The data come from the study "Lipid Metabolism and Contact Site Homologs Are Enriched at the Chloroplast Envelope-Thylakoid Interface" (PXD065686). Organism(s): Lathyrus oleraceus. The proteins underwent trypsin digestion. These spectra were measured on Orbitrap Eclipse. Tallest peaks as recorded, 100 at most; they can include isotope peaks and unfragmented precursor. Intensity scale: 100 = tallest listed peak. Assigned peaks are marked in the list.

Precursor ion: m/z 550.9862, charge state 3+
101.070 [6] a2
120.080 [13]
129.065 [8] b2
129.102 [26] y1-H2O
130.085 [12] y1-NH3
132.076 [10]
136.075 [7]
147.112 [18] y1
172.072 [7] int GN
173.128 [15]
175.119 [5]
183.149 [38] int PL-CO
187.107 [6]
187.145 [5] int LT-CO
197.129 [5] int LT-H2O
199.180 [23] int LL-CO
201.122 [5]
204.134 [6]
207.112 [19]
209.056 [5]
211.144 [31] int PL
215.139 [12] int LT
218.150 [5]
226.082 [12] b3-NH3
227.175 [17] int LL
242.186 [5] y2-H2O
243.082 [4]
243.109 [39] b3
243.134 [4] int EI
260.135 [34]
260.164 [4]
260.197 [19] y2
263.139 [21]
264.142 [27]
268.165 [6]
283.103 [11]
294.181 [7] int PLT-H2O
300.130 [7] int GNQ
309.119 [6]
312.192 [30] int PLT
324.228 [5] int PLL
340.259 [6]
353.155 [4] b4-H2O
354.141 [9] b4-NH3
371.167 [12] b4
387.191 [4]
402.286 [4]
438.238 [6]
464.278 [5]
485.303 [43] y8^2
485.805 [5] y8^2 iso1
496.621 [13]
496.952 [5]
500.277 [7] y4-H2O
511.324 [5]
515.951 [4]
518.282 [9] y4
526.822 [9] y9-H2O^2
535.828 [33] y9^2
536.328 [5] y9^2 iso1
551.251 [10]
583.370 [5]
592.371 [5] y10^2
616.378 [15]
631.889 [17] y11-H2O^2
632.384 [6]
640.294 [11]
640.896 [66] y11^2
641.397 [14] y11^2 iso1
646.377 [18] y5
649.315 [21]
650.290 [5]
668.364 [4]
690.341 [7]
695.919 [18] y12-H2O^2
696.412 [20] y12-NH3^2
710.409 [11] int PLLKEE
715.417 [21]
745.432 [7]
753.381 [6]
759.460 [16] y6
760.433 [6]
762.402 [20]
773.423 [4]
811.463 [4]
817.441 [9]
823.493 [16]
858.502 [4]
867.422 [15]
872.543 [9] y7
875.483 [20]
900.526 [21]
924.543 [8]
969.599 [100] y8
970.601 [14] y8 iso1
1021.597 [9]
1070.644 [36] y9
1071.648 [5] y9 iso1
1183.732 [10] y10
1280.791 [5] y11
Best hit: AGNQPLTPLLKEEIK
Match confidence: 0.99
Modified residues: none
Formula: C74H127N19O23
Calculated mass: 1649.9352 Da
Share of listed intensity explained: 62%
Cleavages seen: 12 of 14
From protein: acetyl-CoA carboxytransferase (KIW84_034266, A0A9D4Y0U6)
Position in protein: 620-634
Taxon: Pisum sativum
Observed mass: 1649.937 Da